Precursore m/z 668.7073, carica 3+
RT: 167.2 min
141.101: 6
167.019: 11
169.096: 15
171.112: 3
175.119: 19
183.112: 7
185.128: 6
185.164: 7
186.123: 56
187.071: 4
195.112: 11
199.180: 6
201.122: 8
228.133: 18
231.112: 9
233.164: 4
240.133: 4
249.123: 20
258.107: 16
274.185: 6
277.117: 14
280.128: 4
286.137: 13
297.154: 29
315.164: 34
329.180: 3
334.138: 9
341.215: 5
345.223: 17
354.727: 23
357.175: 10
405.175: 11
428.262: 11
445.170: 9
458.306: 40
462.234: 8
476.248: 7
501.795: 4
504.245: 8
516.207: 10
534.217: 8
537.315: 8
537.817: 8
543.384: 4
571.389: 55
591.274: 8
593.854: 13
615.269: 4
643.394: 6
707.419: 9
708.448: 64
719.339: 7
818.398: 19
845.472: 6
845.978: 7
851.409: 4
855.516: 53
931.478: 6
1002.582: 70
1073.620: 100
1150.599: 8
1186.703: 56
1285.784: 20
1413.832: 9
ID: GKEFEGAVIAFFHLLAVR
Estimated confidence: almost certain, 99%
Theoretical neutral mass: 2003.0993 Da
Bonds covered: 15 of 17
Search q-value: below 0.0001
Residues whose order the peaks leave open: G1-K2, G6-A7
Annotation:
141.101: 6 <?>
167.019: 11 <?>
169.096: 15 <b(2)-NH3>
171.112: 3 <internal AV>
175.119: 19 <y(1)>
183.112: 7 <?>
185.128: 6 <internal IA>
185.164: 7 <?>
186.123: 56 <b(2)>
187.071: 4 <internal EG>
195.112: 11 <?>
199.180: 6 <?>
201.122: 8 <?>
228.133: 18 <internal GAV>
231.112: 9 <?>
233.164: 4 <?>
240.133: 4 <?>
249.123: 20 <internal EF-CO>
258.107: 16 <internal EGA>
274.185: 6 <y(2)>
277.117: 14 <internal EF>
280.128: 4 <?>
286.137: 13 <?>
297.154: 29 <b(3)-H2O>
315.164: 34 <b(3)>
329.180: 3 <?>
334.138: 9 <internal FEG>
341.215: 5 <internal GAVI>
345.223: 17 <y(3)>
354.727: 23 <y(6)++>
357.175: 10 <internal EGAV>
405.175: 11 <internal FEGA>
428.262: 11 <y(7)++>
445.170: 9 <?>
458.306: 40 <y(4)>
462.234: 8 <b(4)>
476.248: 7 <?>
501.795: 4 <y(8)++>
504.245: 8 <?>
516.207: 10 <?>
534.217: 8 <?>
537.315: 8 <y(9)++>
537.817: 8 <y(9)++ isotope>
543.384: 4 <?>
571.389: 55 <y(5)>
591.274: 8 <b(5)>
593.854: 13 <y(10)++>
615.269: 4 <?>
643.394: 6 <y(11)++>
707.419: 9 <y(13)++>
708.448: 64 <y(6)>
719.339: 7 <b(7)>
818.398: 19 <b(8)>
845.472: 6 <y(15)++>
845.978: 7 <y(15)++ isotope>
851.409: 4 <?>
855.516: 53 <y(7)>
931.478: 6 <b(9)>
1002.582: 70 <y(8)>
1073.620: 100 <y(9)>
1150.599: 8 <?>
1186.703: 56 <y(10)>
1285.784: 20 <y(11)>
1413.832: 9 <y(13)>

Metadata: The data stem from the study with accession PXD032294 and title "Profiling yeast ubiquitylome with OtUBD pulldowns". The sample was obtained from Saccharomyces cerevisiae. Sample details: material: whole cell lysate, affinity pulldown eluate; medium: YPD; time: mid-exponential phase. Cleavage enzyme: trypsin. Spectrometer: Q Exactive.